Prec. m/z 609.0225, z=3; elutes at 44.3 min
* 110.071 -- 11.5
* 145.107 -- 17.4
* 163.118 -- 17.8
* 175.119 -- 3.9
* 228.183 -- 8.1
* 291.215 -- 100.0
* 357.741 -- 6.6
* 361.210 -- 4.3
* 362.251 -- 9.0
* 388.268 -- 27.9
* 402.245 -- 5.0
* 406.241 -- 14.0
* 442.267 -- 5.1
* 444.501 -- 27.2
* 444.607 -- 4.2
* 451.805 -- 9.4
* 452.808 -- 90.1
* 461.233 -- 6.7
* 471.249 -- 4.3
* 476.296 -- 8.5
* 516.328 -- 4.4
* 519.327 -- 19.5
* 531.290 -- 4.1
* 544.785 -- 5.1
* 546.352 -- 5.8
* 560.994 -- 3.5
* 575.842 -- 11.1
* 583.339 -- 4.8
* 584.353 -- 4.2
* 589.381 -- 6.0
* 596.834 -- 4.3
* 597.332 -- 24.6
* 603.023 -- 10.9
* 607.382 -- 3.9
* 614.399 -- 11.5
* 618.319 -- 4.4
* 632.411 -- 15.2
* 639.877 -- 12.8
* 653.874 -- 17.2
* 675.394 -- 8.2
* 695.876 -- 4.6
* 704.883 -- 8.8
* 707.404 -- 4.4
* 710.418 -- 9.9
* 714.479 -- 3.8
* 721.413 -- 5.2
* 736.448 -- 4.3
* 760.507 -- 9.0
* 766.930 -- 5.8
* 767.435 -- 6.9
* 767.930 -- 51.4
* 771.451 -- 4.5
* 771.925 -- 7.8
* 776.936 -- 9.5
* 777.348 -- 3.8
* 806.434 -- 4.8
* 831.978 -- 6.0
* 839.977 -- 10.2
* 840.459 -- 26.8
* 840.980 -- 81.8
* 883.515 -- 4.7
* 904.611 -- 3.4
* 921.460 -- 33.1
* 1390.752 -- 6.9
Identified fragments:
ion	m/z
y1	291.215
y2	406.241
y5^2	452.808
b5^2	461.233
y3	519.327
b2	546.352
y7^2	575.842
b6^2	597.332
parent-H2O^3	603.023
y4-H2O	614.399
y4	632.411
b7^2	653.874
b3	675.394
y9-H2O^2	695.876
y9^2	704.883
b8^2	710.418
b9^2	767.930
b4	806.434
y5	904.611
b5	921.460
y9-H2O	1390.752
Matches:
#1 [iTRAQ4plex]-K[iTRAQ4plex]EEMDK[iTRAQ4plex]LLDK[iTRAQ4plex]	0.99
Error: -3.1 ppm
Intensity explained: 52%
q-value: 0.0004
From protein: Neurabin-2 (PPP1R9B, Q96SB3)
Location: 791-800
Neutral mass: 1824.046 Da
Order taken from the database: none

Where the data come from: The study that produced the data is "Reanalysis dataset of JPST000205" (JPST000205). The sample was taken from Homo sapiens. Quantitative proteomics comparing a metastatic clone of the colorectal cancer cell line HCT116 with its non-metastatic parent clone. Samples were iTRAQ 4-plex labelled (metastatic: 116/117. The sample: strain: HCT116; material: cells; health: colorectal cancer; itraq mix: metastatic clone (116, 117) vs non-metastatic parent clone (114, 115). Proteins were proteolysed with trypsin. Recorded on LTQ Orbitrap Velos.